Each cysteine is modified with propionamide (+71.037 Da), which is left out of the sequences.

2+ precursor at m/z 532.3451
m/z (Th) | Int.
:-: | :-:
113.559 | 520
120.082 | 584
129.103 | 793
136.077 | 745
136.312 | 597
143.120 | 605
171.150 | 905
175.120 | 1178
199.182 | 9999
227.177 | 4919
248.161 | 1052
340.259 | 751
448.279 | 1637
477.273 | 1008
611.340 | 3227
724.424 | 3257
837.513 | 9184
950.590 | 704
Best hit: LILLYSLTK
Certainty: 0.99
Chemical formula: C52H90N10O13
Share of listed intensity explained: 89%
Cleavages seen: 6 of 8
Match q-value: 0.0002
Protein match: threonine-phosphate decarboxylase (SAMN02745219_00364, A0A1M6BB02)
Protein positions: 219-227
Residues whose order the peaks leave open: S6-L7, T8-K9
Fragment annotation: y2 = 248.161 | y4 = 448.279 | y5 = 611.340 | y6 = 724.424 | y7 = 837.513 | y8 = 950.590 | b2 = 227.177 | b3 = 340.259 | y1-H2O = 129.103 | a2 = 199.182 | int. LLYS = 477.273 | immonium Y = 136.077

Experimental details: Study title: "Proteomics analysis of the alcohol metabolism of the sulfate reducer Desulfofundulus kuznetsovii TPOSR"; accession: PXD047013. Organism: Desulfofundulus sp. TPOSR. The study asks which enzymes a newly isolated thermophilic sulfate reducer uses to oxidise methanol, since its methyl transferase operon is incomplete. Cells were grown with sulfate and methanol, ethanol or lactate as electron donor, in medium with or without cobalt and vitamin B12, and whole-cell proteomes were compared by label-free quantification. Conditions of this sample: strain: TPOSR (DSM 110707); genome: GCF_011393055.1; material: cells; treatment: lactate (20 mM) as electron donor; time: mid-exponential phase. Digestion: trypsin. Measured on Orbitrap Exploris 480 (HCD).